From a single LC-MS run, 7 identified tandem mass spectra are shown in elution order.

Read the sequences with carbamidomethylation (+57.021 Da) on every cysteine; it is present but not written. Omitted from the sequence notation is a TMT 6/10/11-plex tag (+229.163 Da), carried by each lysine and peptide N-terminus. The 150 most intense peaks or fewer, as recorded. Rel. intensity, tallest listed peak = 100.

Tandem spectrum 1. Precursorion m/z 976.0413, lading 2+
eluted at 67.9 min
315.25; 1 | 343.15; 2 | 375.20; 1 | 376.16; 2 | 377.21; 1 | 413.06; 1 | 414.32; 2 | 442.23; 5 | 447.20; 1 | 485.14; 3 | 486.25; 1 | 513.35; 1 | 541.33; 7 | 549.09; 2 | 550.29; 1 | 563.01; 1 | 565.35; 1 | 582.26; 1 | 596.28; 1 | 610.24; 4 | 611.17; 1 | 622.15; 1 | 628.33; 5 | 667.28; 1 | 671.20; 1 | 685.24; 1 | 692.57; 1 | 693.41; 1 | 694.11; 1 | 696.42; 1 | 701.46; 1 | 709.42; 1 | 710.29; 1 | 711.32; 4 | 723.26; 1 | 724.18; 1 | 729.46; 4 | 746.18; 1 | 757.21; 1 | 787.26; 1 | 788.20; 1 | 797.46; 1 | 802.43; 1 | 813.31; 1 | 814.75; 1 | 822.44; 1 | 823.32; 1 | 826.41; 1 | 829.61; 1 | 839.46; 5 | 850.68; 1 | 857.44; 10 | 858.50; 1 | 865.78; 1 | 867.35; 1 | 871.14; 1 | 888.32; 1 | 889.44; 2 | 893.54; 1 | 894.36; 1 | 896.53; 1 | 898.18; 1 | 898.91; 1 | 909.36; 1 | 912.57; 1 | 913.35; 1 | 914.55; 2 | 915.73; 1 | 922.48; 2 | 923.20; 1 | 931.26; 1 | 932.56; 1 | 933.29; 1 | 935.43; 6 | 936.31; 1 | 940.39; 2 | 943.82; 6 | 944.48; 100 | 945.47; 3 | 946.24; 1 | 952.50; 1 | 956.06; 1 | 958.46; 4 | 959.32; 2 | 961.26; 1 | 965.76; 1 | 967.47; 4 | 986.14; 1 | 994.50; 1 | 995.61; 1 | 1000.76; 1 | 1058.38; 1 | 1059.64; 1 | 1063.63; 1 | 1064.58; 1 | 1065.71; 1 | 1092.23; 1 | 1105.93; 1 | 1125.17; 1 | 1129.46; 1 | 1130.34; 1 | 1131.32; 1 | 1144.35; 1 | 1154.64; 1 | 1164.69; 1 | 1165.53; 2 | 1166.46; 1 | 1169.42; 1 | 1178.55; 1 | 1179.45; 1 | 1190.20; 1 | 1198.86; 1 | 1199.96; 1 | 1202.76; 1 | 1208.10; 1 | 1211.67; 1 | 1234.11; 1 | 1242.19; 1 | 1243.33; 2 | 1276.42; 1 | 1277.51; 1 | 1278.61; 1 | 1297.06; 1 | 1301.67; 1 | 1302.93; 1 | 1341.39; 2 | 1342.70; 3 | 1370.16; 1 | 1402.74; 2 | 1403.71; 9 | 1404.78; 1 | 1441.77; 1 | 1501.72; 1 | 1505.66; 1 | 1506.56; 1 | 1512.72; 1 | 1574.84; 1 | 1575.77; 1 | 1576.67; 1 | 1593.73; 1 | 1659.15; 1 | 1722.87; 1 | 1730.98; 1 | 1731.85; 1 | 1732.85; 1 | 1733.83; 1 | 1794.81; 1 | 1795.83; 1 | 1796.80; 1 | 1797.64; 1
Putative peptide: M[+15.9949]GDTHTGLALVYAK 90%
Modified residues: oxidation on M1 | Molecular formula: C81[13C]8H145N19[15N]2O25S | Calculated mass: 1950.0650 Da | Measured neutral mass: 1950.068 Da
What each peak is:
- 549.09: b3
- 550.29: b3 iso1
- 610.24: y3
- 611.17: y3 iso1

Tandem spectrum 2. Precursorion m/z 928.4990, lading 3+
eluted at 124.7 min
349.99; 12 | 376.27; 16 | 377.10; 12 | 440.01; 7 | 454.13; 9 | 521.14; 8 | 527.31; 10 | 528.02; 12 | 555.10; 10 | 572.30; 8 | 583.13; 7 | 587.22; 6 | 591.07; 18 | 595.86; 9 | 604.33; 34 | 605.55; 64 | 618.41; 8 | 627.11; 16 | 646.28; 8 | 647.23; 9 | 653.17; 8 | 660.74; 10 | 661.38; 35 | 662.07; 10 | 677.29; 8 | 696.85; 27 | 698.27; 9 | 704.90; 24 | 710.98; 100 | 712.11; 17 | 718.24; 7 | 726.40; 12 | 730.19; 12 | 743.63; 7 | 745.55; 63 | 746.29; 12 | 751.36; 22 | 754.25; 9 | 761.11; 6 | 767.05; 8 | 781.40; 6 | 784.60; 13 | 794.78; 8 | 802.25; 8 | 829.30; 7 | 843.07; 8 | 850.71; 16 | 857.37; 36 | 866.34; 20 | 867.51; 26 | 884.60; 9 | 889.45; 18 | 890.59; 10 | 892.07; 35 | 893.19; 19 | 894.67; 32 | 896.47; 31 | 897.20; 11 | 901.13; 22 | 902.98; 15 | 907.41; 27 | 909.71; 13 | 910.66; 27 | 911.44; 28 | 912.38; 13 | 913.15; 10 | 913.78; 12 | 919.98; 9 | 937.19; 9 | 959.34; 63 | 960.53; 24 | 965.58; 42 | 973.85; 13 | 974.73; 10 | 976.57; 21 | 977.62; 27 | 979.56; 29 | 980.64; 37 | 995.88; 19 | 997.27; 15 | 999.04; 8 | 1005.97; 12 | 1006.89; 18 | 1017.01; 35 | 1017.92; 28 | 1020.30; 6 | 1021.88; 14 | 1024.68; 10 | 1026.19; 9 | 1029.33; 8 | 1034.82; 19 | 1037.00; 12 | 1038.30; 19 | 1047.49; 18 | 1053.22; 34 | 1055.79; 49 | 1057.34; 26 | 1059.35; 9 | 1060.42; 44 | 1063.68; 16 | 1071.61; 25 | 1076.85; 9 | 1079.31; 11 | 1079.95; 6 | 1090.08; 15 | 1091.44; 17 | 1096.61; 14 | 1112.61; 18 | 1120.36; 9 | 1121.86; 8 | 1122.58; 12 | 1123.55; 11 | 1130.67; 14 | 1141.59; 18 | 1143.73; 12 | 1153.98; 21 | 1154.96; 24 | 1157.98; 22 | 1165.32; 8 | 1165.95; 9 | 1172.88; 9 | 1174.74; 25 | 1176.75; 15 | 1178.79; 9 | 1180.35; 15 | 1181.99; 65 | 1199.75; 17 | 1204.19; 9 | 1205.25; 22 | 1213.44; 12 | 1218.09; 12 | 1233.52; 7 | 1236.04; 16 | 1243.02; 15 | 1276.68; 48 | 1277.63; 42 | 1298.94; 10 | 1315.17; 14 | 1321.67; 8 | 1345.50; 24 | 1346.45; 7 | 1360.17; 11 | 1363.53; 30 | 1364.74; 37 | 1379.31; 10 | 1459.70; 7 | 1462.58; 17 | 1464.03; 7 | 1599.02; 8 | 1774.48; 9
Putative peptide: FVHSENQHLVSPEALDFLDK 99%
Modified residues: only the fixed ones | Molecular formula: C121[13C]8H197N29[15N]2O37 | Calculated mass: 2782.4696 Da | Measured neutral mass: 2782.475 Da
What each peak is:
- 376.27: y1
- 587.22: y3-NH3
- 604.33: y3
- 661.38: b9²⁺
- 710.98: b10²⁺
- 745.55: b11-H2O²⁺
- 751.36: y4
- 829.30: b5
- 857.37: y13²⁺
- 866.34: y5
- 867.51: b13²⁺
- 902.98: b14²⁺
- 959.34: b15²⁺
- 979.56: y6
- 1017.01: b16²⁺
- 1071.61: b7
- 1204.19: y19²⁺
- 1276.68: y9
- 1277.63: y9 iso1
- 1321.67: b9

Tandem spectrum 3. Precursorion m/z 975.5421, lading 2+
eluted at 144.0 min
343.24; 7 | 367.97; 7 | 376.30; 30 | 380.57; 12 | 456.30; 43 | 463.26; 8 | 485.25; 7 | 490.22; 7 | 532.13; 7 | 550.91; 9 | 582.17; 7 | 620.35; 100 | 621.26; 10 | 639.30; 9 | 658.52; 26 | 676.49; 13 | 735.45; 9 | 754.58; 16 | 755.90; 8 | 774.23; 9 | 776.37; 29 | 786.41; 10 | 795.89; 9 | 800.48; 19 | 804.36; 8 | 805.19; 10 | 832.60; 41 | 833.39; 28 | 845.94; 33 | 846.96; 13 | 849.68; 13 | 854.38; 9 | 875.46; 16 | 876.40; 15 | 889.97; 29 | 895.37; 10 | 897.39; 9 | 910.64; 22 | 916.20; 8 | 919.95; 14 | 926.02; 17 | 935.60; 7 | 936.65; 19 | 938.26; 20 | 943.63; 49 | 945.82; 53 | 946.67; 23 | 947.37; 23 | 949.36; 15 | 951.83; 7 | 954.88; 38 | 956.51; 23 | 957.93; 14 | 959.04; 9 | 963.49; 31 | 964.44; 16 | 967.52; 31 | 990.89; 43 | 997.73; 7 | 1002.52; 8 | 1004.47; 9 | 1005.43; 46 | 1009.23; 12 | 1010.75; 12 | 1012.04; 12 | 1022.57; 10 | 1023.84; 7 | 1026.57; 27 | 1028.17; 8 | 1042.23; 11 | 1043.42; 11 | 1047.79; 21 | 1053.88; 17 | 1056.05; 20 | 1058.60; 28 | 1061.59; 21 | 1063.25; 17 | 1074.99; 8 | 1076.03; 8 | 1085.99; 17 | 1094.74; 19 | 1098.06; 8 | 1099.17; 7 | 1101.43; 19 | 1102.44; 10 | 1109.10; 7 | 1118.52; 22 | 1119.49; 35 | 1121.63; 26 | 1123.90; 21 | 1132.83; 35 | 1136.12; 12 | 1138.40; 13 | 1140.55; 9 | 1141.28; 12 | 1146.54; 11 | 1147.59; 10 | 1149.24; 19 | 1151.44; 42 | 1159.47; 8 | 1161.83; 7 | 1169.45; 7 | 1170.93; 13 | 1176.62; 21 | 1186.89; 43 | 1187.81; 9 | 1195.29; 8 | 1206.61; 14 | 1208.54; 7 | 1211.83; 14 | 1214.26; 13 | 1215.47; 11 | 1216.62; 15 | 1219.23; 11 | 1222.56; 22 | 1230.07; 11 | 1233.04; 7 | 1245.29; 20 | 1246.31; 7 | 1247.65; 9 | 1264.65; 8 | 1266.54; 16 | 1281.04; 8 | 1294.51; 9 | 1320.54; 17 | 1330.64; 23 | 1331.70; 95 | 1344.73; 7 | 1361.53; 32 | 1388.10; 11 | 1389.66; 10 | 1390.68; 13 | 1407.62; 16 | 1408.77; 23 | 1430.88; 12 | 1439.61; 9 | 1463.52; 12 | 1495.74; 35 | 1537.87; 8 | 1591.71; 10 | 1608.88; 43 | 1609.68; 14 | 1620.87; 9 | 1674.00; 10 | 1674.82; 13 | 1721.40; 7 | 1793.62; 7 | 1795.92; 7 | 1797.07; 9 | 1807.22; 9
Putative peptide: ILSNFAENPDMLK 99%
Modified residues: only the fixed ones | Molecular formula: C82[13C]8H146N18[15N]2O25S | Calculated mass: 1949.0698 Da | Measured neutral mass: 1949.070 Da
What each peak is:
- 343.24: b1
- 376.30: y1
- 456.30: b2
- 620.35: y3
- 621.26: y3 iso1
- 639.30: b4-H2O
- 735.45: y4
- 786.41: b5-H2O
- 832.60: y5
- 875.46: b6
- 967.52: precursor-NH3²⁺
- 1004.47: b7
- 1118.52: b8
- 1146.54: y8
- 1147.59: y8 iso1
- 1330.64: b10
- 1407.62: y10

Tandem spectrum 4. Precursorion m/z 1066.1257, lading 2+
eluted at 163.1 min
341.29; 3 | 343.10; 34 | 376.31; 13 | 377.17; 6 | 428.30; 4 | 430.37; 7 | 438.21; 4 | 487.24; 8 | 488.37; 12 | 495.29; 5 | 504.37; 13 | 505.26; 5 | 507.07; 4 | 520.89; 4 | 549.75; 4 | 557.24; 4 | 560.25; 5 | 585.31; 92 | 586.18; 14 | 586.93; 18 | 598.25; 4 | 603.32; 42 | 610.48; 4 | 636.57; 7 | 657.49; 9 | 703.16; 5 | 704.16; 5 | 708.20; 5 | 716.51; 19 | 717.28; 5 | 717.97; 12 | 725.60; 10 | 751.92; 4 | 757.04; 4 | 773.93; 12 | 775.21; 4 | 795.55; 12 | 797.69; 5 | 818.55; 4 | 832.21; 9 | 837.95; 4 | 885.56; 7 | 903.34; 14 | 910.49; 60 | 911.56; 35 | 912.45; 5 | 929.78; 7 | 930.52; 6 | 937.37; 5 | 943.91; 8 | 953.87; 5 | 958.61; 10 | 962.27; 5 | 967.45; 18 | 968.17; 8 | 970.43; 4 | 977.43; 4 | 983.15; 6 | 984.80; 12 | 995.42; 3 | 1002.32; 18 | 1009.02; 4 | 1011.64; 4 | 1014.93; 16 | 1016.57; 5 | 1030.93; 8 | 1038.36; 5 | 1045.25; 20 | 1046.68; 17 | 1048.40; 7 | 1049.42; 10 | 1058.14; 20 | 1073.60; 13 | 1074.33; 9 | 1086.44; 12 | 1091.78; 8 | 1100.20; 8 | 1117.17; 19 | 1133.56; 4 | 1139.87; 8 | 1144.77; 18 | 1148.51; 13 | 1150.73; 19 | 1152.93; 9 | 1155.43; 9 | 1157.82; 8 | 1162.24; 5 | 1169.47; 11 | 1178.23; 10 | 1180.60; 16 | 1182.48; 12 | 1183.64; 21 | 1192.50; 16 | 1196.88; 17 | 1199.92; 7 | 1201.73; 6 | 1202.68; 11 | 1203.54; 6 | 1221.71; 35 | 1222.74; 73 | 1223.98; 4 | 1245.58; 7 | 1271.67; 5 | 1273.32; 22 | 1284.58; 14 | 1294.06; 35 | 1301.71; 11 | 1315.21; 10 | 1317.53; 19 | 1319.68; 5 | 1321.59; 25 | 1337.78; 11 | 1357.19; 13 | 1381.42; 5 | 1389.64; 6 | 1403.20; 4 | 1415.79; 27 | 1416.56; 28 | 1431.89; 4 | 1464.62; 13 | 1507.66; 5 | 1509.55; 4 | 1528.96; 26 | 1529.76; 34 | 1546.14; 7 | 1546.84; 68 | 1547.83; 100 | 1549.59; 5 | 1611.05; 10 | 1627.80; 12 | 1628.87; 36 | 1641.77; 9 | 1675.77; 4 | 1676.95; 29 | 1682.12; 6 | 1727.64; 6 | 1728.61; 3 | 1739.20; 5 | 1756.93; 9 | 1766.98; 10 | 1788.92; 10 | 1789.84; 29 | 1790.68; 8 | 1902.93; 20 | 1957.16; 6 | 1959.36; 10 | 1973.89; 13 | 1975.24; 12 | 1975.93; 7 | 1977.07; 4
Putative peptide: LIEPLDYENVIVQK 99%
Modified residues: only the fixed ones | Molecular formula: C93[13C]8H165N19[15N]2O28 | Calculated mass: 2130.2342 Da | Measured neutral mass: 2130.237 Da
What each peak is:
- 343.10: b1
- 376.31: y1
- 428.30: a2
- 438.21: b2-H2O
- 487.24: y2-NH3
- 504.37: y2
- 505.26: y2 iso1
- 585.31: b3
- 586.18: b3 iso1
- 603.32: y3
- 716.51: y4
- 725.60: y10²⁺
- 773.93: y11²⁺
- 795.55: b5
- 910.49: b6
- 911.56: b6 iso1
- 1073.60: b7
- 1202.68: b8
- 1203.54: b8 iso1
- 1221.71: y8
- 1319.68: y9-NH3
- 1415.79: b10
- 1529.76: y11-NH3
- 1546.84: y11
- 1627.80: b12
- 1788.92: y13

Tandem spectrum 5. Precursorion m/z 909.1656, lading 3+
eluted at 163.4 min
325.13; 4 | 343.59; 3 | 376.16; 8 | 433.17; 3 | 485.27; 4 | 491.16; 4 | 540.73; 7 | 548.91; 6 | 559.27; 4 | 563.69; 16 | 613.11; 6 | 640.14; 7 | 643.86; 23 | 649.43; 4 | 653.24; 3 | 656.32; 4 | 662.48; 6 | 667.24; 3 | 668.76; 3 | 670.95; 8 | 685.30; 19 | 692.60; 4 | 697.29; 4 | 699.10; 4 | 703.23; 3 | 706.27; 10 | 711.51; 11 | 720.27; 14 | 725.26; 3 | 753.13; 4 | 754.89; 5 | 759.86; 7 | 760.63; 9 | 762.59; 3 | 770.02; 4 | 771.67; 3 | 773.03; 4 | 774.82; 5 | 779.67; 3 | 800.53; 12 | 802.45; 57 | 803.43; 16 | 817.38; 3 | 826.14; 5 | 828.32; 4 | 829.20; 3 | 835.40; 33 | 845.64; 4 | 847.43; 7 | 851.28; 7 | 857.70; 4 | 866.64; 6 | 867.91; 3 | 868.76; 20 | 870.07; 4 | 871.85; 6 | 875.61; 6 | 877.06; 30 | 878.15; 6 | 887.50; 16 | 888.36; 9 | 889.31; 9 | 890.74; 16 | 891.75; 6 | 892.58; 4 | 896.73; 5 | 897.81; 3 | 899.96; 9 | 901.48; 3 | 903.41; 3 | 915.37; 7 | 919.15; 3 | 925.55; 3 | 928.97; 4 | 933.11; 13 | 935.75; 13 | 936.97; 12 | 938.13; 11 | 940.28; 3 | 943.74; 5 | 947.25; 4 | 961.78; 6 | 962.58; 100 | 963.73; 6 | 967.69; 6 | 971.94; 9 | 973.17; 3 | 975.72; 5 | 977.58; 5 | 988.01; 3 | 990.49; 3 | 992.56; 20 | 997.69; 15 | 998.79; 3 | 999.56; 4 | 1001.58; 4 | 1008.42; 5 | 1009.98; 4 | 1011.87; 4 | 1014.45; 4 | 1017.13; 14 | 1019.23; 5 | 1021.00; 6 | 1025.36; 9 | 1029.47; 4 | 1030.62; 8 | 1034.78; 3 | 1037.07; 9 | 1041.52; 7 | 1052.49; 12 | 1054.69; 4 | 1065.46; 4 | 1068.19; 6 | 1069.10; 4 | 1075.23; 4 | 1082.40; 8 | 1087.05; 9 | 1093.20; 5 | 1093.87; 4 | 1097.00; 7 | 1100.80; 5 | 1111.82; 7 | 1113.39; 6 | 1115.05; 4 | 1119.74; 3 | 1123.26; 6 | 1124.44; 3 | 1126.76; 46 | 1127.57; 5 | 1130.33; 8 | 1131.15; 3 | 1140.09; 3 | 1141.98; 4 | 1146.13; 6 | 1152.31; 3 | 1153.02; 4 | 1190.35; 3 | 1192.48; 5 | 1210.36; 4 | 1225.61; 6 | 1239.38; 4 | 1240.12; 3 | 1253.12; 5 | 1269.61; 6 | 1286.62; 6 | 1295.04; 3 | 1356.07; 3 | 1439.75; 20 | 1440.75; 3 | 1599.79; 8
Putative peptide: AALSLPTNVEDVCPNIPSLEK 99%
Modified residues: only the fixed ones | Molecular formula: C114[13C]8H203N27[15N]2O38S | Calculated mass: 2724.4774 Da | Measured neutral mass: 2724.475 Da
What each peak is:
- 376.16: y1
- 485.27: b3
- 643.86: y9²⁺
- 670.95: b11²⁺
- 685.30: b5
- 711.51: b12-H2O²⁺
- 720.27: b12²⁺
- 800.53: b13²⁺
- 802.45: y5
- 803.43: y5 iso1
- 962.58: b16²⁺
- 997.69: b8
- 998.79: b8 iso1
- 1126.76: y8
- 1127.57: y8 iso1
- 1225.61: b10
- 1286.62: y9
- 1439.75: b12
- 1440.75: b12 iso1
- 1599.79: b13

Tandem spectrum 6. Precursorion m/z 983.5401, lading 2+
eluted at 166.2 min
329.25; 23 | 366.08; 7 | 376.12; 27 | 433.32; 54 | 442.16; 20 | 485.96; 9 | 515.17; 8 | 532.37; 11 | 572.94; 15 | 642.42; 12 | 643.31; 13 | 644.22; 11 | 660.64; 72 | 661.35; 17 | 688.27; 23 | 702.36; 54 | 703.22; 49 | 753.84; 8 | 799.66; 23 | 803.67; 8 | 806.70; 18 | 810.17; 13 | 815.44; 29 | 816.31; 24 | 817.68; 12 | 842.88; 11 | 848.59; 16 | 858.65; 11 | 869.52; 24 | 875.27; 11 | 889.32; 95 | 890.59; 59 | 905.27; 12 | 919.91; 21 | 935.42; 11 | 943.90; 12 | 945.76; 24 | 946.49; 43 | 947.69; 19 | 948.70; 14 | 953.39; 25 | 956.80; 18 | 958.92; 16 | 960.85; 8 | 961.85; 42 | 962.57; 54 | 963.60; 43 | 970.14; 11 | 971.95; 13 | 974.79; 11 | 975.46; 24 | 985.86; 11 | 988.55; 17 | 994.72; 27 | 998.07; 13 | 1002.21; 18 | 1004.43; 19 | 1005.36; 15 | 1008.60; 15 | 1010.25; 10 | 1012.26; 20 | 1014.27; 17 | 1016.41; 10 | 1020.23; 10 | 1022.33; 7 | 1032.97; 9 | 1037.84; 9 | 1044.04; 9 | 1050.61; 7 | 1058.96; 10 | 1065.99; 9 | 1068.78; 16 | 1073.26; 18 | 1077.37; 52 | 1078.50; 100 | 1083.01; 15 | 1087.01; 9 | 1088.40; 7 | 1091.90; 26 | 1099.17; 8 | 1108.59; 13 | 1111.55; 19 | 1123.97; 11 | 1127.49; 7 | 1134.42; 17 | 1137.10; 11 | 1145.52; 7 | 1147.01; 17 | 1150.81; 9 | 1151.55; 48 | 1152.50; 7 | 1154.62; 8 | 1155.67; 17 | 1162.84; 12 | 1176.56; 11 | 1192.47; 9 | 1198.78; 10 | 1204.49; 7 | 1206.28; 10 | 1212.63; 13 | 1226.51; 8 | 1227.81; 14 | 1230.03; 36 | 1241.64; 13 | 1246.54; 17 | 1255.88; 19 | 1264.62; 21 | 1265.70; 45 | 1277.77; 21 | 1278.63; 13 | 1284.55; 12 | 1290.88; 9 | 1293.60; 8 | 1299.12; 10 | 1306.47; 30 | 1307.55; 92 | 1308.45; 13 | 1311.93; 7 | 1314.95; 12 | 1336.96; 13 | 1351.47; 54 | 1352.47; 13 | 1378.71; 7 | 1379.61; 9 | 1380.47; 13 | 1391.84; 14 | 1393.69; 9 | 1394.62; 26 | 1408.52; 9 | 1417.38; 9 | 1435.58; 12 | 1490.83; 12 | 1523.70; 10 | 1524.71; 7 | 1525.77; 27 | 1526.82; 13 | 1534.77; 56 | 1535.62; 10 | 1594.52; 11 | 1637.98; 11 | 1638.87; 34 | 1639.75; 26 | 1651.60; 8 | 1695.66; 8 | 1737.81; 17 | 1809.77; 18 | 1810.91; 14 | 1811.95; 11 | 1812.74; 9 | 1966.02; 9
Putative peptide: VIMELFDNDQVGK 99%
Modified residues: only the fixed ones | Molecular formula: C82[13C]8H146N18[15N]2O26S | Calculated mass: 1965.0647 Da | Measured neutral mass: 1965.066 Da
What each peak is:
- 329.25: b1
- 376.12: y1
- 433.32: y2
- 442.16: b2
- 532.37: y3
- 642.42: y4-H2O
- 643.31: y4-NH3
- 660.64: y4
- 702.36: b4
- 815.44: b5
- 889.32: y6
- 962.57: b6
- 974.79: precursor-H2O²⁺
- 1004.43: y7
- 1005.36: y7 iso1
- 1077.37: b7
- 1151.55: y8
- 1152.50: y8 iso1
- 1264.62: y9
- 1306.47: b9
- 1393.69: y10
- 1637.98: y12

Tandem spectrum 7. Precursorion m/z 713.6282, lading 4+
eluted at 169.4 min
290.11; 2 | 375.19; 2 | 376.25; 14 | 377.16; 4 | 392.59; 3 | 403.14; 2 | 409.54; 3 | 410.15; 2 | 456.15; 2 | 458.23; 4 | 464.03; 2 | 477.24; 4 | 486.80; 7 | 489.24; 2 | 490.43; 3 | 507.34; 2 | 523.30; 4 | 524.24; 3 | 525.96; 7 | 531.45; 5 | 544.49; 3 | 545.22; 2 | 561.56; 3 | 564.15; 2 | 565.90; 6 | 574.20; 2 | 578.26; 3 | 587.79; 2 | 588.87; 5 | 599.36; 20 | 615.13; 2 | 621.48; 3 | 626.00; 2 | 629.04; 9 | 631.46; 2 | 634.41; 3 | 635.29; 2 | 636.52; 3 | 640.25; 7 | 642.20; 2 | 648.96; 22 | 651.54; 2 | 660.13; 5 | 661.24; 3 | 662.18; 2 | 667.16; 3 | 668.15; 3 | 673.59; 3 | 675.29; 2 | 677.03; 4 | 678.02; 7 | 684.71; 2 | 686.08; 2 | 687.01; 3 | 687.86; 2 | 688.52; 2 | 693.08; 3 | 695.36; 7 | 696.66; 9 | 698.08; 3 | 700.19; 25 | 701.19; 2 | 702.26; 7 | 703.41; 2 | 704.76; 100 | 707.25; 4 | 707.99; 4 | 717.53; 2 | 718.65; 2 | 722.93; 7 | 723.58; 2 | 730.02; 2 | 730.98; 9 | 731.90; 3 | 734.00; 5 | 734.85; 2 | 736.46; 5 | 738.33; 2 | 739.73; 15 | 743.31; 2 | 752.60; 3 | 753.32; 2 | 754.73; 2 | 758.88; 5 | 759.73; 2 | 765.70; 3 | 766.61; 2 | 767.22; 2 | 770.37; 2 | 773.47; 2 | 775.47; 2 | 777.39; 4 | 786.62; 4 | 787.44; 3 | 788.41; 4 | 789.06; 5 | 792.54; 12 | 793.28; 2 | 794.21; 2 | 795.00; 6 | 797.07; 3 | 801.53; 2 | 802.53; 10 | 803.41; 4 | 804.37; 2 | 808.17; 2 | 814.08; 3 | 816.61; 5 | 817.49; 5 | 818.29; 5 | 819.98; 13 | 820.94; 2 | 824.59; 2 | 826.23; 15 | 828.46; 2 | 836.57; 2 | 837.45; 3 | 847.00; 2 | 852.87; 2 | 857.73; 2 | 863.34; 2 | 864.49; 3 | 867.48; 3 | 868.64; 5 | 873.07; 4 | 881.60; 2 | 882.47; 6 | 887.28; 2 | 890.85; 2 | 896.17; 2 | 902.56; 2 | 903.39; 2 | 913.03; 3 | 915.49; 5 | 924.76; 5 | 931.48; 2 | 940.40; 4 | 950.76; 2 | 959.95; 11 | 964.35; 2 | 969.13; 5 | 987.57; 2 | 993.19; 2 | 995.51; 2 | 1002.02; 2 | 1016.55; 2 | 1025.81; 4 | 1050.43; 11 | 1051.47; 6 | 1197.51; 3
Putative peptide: LLCSVIGGTDQAQWEDITGTTK 99%
Modified residues: only the fixed ones | Molecular formula: C118[13C]8H205N29[15N]2O41S | Calculated mass: 2850.4839 Da | Measured neutral mass: 2850.484 Da
What each peak is:
- 376.25: y1
- 377.16: y1 iso1
- 477.24: y2
- 599.36: b3-NH3
- 704.76: y10²⁺
- 730.98: y11-H2O²⁺
- 736.46: y5
- 739.73: y11²⁺
- 802.53: b5
- 803.41: b5 iso1
- 915.49: b6
- 959.95: y16-H2O²⁺

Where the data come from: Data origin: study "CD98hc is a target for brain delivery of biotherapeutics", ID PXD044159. The specimen is from Homo sapiens. Protein cleavage by trypsin. Which instrument and fragmentation? Orbitrap Fusion and CID. The fragment scans are low resolution (about ±0.5 m/z).